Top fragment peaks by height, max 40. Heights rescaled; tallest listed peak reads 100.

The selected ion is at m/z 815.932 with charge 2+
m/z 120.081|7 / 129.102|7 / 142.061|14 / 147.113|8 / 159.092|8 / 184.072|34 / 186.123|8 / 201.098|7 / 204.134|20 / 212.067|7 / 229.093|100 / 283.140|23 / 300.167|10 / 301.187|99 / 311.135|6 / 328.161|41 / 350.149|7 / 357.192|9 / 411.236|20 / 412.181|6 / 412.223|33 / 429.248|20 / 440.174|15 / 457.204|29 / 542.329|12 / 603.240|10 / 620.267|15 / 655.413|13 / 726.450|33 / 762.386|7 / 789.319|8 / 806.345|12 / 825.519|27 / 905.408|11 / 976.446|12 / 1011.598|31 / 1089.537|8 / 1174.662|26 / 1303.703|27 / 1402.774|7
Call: [Carbamidomethyl]-GNVEYWVALIQPGK
Estimated confidence: possible, 60%
Assignments: y1-H2O 129.102; y1 147.113; W immonium 159.092; y2-H2O 186.123; a2 201.098; y2 204.134; b2-NH3 212.067; b2 229.093; int QPG 283.140; a3 300.167; y3 301.187; b3-NH3 311.135; b3 328.161; int YW 350.149; int WVA 357.192; y4-H2O 411.236; y4-NH3 412.223; y4 429.248; b4-NH3 440.174; b4 457.204; y5 542.329; b5-NH3 603.240; b5 620.267; y6 655.413; y7 726.450; b6-NH3 789.319; b6 806.345; y8 825.519; b7 905.408; b8 976.446; y9 1011.598; b9 1089.537; y10 1174.662; y11 1303.703; y12 1402.774

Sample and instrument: The sample: method: data-dependent acquisition. Proteins were subjected to digestion with trypsin. Fragmentation was done with HCD.